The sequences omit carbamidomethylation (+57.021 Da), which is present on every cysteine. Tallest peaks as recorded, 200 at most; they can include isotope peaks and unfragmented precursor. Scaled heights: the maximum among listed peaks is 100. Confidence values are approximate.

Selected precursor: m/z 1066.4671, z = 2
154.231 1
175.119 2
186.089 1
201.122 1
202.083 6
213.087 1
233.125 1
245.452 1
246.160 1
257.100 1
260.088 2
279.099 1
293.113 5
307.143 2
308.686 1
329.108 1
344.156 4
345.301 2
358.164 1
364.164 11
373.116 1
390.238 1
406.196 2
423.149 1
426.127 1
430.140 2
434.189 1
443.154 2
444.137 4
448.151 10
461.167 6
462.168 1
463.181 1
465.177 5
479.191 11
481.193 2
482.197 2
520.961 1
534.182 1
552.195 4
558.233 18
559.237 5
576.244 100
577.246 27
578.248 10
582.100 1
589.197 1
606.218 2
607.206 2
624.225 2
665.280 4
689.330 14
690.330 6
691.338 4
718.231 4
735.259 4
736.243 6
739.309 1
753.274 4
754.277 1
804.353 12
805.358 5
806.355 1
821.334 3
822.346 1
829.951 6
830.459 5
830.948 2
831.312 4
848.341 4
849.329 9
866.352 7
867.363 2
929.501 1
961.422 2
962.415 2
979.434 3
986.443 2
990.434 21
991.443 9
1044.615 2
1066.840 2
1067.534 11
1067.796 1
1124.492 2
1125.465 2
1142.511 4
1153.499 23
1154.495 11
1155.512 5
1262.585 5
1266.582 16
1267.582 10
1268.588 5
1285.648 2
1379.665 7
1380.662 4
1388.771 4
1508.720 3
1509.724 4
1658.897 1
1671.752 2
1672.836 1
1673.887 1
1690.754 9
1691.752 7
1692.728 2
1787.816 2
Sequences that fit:
1. SNSGDYEILYWDIPN(deam)GCK (confidence 99%)
Formula: C94H134N22O33S
Error: -0.4 ppm
Cleavages seen: 13 of 17
Source protein: Echinoderm microtubule-associated protein-like 4 (EML4, Q9HC35)
Residues: 738-755
Stretches of unproven order: S1-N2, S3-D5, C17-K18
Annotation: y5 (576.24), y5+i (577.25), y9 (1153.50), y8 (990.43), y10 (1266.58), y6 (689.33), y7 (804.35), y9+i (1154.50), y3 (364.16), y4 (479.19), y5+2i (578.25), y10+i (1267.58), b8-NH3 (849.33), y8+i (991.44), b8 (866.35), y11 (1379.67), b7-NH3 (736.24), b2 (202.08), y6+i (690.33), b5 (461.17), internal YWD (465.18), internal YE (293.11), y10+2i (1268.59), y7+i (805.36), b7 (753.27), b7-H2O (735.26), y6+2i (691.34), b8-H2O (848.34), y11+i (1380.66), b10 (1142.51), b5-NH3 (444.14), y12+i (1509.72), b9 (979.43), y12 (1508.72), internal SGD (260.09), b6 (624.23), internal PN(deam)GC (430.14), b5-H2O (443.15), b9-H2O (961.42), b6-H2O (606.22), internal YEI (406.20), b10-H2O (1124.49), b8+i (867.36), y2 (307.14), y13 (1671.75), b10-NH3 (1125.47), b6-NH3 (607.21), y7+2i (806.36), b5+i (462.17), internal PN(deam) (213.09), b7+i (754.28), internal SGDY (423.15), b4-NH3 (329.11), internal ILY (390.24), internal DY (279.10)

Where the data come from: Species sampled: Homo sapiens. MS2 fragmentation method: HCD.